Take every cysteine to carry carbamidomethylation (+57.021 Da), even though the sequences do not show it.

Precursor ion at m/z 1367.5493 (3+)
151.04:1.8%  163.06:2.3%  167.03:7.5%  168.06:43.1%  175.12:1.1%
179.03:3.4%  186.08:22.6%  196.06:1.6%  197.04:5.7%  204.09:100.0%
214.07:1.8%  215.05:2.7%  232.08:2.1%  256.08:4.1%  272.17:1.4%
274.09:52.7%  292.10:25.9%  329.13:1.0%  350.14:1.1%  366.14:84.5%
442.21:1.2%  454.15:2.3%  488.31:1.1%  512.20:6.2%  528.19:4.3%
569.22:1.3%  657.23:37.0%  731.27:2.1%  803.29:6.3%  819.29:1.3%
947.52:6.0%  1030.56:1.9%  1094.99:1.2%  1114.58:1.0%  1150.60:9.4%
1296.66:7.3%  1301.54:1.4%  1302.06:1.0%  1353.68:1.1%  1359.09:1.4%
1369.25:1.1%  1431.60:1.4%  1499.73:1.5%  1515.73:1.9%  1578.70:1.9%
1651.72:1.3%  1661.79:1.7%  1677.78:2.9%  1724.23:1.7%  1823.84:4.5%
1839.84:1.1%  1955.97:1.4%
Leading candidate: none found

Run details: Protease for the digest: trypsin. Fragmentation was carried out by HCD.